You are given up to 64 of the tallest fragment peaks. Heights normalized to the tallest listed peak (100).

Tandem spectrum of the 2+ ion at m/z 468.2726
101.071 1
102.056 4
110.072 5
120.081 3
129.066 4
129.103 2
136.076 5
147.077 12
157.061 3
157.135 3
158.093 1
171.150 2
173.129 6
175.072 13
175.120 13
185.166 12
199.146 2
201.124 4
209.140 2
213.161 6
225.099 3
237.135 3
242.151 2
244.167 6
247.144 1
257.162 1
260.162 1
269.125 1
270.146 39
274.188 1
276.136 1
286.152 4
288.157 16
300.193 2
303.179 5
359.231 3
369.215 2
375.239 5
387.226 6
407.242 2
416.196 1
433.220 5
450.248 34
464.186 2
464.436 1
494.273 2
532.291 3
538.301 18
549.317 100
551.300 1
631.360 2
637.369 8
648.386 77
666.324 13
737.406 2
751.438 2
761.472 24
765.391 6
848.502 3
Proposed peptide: SSLVVFQR
Confidence: secure
Mass error: +7.5 ppm
Backbone bonds with an ion: 7 of 7
Precursor neutral mass: 934.531 Da
Residues the ladder does not order: none
Fragment annotation:
101.071 1 imm. Q
102.056 4 ?
110.072 5 ?
120.081 3 imm. F
129.066 4 ?
129.103 2 ?
136.076 5 ?
147.077 12 a2
157.061 3 b2-H2O
157.135 3 ?
158.093 1 y1-NH3
171.150 2 VV-CO internal
173.129 6 SL-CO internal
175.072 13 b2
175.120 13 y1
185.166 12 LV-CO internal
199.146 2 VV internal
201.124 4 SL internal
209.140 2 ?
213.161 6 LV internal
225.099 3 ?
237.135 3 ?
242.151 2 ?
244.167 6 ?
247.144 1 VF internal
257.162 1 ?
260.162 1 a3
269.125 1 ?
270.146 39 b3-H2O
274.188 1 ?
276.136 1 FQ internal
286.152 4 y2-NH3
288.157 16 b3
300.193 2 SLV internal
303.179 5 y2
359.231 3 a4
369.215 2 b4-H2O
375.239 5 ?
387.226 6 b4
407.242 2 ?
416.196 1 ?
433.220 5 y3-NH3
450.248 34 y3
464.186 2 ?
464.436 1 ?
494.273 2 ?
532.291 3 y4-NH3
538.301 18 ?
549.317 100 y4
551.300 1 ?
631.360 2 y5-NH3
637.369 8 ?
648.386 77 y5
666.324 13 ?
737.406 2 ?
751.438 2 ?
761.472 24 y6
765.391 6 ?
848.502 3 y7
Likely co-fragmented peptide: HVGLSGDVVYTVR, 3+, precursor 467.92. Ions: b2 237.135, y2 274.188, y3 375.239, b4 407.242, b5 494.273, y4 538.301, b6 551.300, y5 637.369, b7 666.324, b8 765.391

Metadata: Conditions of this sample: material: cells; genotype: wild type; treatment: electron donor: methanol; dose: 20 mM; medium: sulfate basal medium with cobalt and vitamin B12; time: mid-exponential phase. Proteins were cut into peptides with trypsin. Precursors were fragmented using HCD; instrument: Orbitrap Exploris 480.